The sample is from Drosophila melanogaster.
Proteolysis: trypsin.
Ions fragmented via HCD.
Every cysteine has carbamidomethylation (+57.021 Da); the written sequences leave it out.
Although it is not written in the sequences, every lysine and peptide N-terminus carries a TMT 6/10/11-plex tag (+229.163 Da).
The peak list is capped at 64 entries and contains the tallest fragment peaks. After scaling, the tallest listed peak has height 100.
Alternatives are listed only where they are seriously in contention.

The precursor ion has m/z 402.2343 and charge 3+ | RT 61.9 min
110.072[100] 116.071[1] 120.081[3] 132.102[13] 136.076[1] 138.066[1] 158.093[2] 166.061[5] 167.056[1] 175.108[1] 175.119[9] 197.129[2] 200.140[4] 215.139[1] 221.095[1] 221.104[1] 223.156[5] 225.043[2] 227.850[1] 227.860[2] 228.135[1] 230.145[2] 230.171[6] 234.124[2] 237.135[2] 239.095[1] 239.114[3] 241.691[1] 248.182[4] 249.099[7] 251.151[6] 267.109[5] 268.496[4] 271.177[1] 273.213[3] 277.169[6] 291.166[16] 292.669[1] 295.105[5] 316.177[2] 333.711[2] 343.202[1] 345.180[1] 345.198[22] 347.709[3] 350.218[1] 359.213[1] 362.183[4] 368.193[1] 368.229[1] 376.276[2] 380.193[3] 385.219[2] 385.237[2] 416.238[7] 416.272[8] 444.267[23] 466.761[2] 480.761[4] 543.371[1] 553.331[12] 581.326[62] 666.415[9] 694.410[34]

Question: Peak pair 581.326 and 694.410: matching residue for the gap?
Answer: Subtraction gives 113.084, which matches the residue mass of leucine or isoleucine (L/I) (113.084).

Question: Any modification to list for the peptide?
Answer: No, there is none to report.

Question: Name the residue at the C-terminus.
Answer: Leucine or isoleucine, i.e. L/I.

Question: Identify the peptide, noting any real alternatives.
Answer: DVHIHELL
Probability correct: 99%

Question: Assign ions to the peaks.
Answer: Imm-H (110.072), y(1) (132.102), internal-HI-CO (223.156), tag ion (230.171), internal-VH (237.135), internal-HE-CO (239.114), internal-HE-H2O (249.099), internal-HI (251.151), internal-HE (267.109), b(3)++ (291.166), b(1) (345.198), b(4)++ (347.709), internal-VHI (350.218), internal-IHE-H2O (362.183), internal-IHE (380.193), b(5)++ (416.238), a(2) (416.272), b(2) (444.267), b(6)++ (480.761), a(3) (553.331), b(3) (581.326), a(4) (666.415), b(4) (694.410)

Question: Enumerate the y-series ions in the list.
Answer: y1.

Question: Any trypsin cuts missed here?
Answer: Count: 0.

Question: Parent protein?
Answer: Chromosome transmission fidelity protein 18 homolog (cutlet, Q8IQ05), residues 986 to 993.

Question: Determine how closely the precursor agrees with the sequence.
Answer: Against the calculated m/z of 402.2344, the error is -0.3 ppm.